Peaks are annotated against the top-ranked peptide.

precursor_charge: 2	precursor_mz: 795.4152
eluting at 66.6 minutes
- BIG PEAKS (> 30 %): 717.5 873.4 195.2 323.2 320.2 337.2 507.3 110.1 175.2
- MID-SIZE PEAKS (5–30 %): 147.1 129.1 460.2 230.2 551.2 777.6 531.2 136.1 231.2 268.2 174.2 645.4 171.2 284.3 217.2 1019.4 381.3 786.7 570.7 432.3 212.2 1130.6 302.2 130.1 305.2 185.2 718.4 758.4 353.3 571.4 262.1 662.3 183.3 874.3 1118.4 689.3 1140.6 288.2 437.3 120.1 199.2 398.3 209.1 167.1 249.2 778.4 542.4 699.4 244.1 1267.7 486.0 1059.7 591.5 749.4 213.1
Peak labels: y1 +K at 147.1; y2 +W[Trp->Kynurenin] at 337.2; y4 +GL at 507.3; y6 +PL at 717.5; y9 +NLD at 1059.7; y10 +A at 1130.6; y11 +H at 1267.7; b2 +GH at 195.2; b3 +Q at 323.2; b4 +H at 460.2; b5 +A at 531.2; b6 +N at 645.4; b7 +L at 758.4; b8 +D at 873.4; b11 +PLG at 1140.6; y1-H2O at 129.1; y2-NH3 at 320.2; y6-H2O at 699.4; b3-H2O at 305.2; a2 at 167.1; a4 or y3-H2O at 432.3; prec-H2O++ at 786.7; imm. H at 110.1; y6 isotope at 718.4; b8 isotope at 874.3
Best candidate: GHQHANLDPLGLW[Trp->Kynurenin]K
Est. probability: 0.90
Modified residues: oxidation to kynurenine on W13
Elemental formula: C71H108N22O20
Theoretical neutral mass: 1588.8110 Da
Error: +3.0 ppm
Intensity explained: 52%
Bond coverage: 11 of 13
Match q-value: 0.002
Neutral mass: 1588.816 Da

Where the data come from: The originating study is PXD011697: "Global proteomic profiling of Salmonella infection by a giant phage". Sample source (organism): Salmonella phage SPN3US. Recorded for this sample: material: cells; medium: M9CA medium with glucose. Proteins were subjected to digestion with trypsin. Spectra from Orbitrap Fusion Lumos. The fragment scans are low resolution (about ±0.5 m/z).